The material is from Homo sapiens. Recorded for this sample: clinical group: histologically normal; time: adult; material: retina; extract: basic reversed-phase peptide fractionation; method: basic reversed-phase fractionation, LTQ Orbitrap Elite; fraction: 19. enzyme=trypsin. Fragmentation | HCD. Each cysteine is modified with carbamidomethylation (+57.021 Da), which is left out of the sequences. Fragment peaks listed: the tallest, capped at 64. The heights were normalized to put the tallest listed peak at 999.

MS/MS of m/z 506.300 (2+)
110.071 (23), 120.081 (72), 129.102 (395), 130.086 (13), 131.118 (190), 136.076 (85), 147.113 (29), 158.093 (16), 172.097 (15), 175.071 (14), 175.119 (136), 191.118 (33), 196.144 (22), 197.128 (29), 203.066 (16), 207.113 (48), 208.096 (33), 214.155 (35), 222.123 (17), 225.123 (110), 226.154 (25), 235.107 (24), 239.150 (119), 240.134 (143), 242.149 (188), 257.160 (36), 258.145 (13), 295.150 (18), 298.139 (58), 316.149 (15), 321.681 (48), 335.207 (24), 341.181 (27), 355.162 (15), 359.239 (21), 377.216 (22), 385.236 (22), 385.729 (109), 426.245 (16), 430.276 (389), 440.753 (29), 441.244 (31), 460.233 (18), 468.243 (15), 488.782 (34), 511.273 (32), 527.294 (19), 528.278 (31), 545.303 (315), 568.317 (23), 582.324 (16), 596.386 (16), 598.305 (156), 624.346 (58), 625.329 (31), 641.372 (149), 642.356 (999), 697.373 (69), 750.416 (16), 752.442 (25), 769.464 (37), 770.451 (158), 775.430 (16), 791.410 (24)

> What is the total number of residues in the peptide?
9 amino acid residues.

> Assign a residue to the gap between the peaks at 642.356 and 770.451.
The residue mass of lysine (K) is 128.095, which matches the gap of 128.095.

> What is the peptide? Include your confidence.
LQKPN[Deamidated]AAIR 99%

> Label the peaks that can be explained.
* 158.093 = y1-NH3
* 175.119 = y1
* 214.155 = a2
* 225.123 = b2-NH3
* 226.154 = int. KP
* 242.149 = b2
* 257.160 = int. QK
* 321.681 = y6 2+
* 341.181 = int. KPN[Deamidated]
* 355.162 = int. PN[Deamidated]AA
* 359.239 = y3
* 377.216 = y7-NH3 2+
* 385.729 = y7 2+
* 430.276 = y4
* 441.244 = y8-NH3 2+
* 468.243 = int. PN[Deamidated]AAI
* 528.278 = y5-NH3
* 545.303 = y5
* 582.324 = b5
* 625.329 = y6-NH3
* 642.356 = y6
* 770.451 = y7

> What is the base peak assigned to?
You are looking at y6 at m/z 642.356, which corresponds to the last 6 residues (PNAAIR), charge 1+.

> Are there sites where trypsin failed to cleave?
It has none.

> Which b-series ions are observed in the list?
b2 and b5.